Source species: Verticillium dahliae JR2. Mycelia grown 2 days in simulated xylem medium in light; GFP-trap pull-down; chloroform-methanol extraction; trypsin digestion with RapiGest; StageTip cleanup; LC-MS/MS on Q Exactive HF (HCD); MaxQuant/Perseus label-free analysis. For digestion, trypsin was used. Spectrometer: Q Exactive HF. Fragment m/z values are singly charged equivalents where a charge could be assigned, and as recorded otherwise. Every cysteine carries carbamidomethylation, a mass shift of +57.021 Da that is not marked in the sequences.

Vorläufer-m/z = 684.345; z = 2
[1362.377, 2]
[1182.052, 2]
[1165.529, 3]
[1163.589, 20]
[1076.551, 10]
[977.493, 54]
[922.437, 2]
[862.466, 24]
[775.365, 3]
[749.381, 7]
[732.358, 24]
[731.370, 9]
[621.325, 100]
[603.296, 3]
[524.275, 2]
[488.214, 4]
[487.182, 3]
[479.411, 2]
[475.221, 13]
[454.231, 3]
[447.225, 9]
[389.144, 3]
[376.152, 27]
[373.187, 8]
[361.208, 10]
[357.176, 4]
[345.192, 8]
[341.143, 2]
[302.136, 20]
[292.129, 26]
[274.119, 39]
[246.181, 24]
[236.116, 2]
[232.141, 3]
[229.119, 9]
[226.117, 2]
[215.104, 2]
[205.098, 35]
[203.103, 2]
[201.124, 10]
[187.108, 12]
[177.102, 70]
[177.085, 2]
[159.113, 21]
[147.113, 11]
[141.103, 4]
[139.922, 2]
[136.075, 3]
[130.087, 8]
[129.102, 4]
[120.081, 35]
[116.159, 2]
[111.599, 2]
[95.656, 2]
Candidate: GFSVDLQPYDVK
Chance of being right: 99%
Chemical formula: C63H94N14O20; Theoretical neutral mass: 1366.6769 Da; Explained intensity: 91%; Bonds covered: 10 of 11; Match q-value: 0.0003
Peak assignments: 147.113 y1 +K | 246.181 y2 +V | 361.208 y3 +D | 524.275 y4 +Y | 621.325 y5 +P | 749.381 y6 +Q | 862.466 y7 +L | 977.493 y8 +D | 1076.551 y9 +V | 1163.589 y10 +S | 205.098 b2 +GF | 292.129 b3 +S | 129.102 y1-H2O | 130.087 y1-NH3 | 731.370 y6-H2O | 732.358 y6-NH3 | 274.119 b3-H2O | 373.187 b4-H2O | 488.214 b5-H2O | 177.102 a2 | 159.113 internal SV-CO | 187.108 internal SV | 201.124 internal DL-CO | 215.104 internal VD | 226.117 internal QP | 229.119 internal DL | 302.136 internal SVD | 357.176 internal DLQ | 376.152 internal PYD | 454.231 internal DLQP | 475.221 internal PYDV | 120.081 imm F | 136.075 imm Y